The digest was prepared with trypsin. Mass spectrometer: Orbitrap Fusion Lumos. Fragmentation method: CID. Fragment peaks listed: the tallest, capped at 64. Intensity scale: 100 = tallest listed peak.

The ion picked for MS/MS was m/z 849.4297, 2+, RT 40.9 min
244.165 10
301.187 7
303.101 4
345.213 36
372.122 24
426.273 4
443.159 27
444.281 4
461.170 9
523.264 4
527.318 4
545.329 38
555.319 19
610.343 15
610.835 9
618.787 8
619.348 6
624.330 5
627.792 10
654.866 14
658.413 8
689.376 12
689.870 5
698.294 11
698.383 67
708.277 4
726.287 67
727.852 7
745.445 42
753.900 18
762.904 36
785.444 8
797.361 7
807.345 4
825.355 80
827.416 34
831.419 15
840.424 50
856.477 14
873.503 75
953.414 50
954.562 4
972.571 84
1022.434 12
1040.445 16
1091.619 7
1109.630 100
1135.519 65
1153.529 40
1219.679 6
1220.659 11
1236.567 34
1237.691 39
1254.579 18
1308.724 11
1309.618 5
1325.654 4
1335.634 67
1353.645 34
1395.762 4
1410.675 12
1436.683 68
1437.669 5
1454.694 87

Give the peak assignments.
mz,ion
244.165,y2
303.101,b2
345.213,y3
372.122,b3-H2O
426.273,y4-H2O
443.159,b4-H2O
444.281,y4
461.170,b4
527.318,y5-H2O
545.329,y5
555.319,y10 2+
610.343,y11-H2O 2+
610.835,y11-NH3 2+
618.787,b11-H2O 2+
619.348,y11 2+
627.792,b11 2+
654.866,y12 2+
658.413,y6
689.376,y13-H2O 2+
689.870,y13-NH3 2+
698.294,a6
698.383,y13 2+
708.277,b6-H2O
726.287,b6
727.852,b13 2+
745.445,y7
753.900,y14-H2O 2+
762.904,y14 2+
797.361,a7
807.345,b7-H2O
825.355,b7
840.424,prec-H2O 2+
856.477,y8-NH3
873.503,y8
953.414,b8
954.562,y9-H2O
972.571,y9
1022.434,b9-H2O
1040.445,b9
1091.619,y10-H2O
1109.630,y10
1135.519,b10-H2O
1153.529,b10
1219.679,y11-H2O
1220.659,y11-NH3
1236.567,b11-H2O
1237.691,y11
1254.579,b11
1308.724,y12
1325.654,a12
1335.634,b12-H2O
1353.645,b12
1395.762,y13
1436.683,b13-H2O
1437.669,b13-NH3
1454.694,b13

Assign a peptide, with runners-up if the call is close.
(+42.01)-MESAQHVQSITVTPK
Probability: 99%

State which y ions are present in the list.
y2, y3, y4, y5, y6, y7, y8, y9, y10, y11, y12, y13 and y14.

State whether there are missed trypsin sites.
Zero missed sites.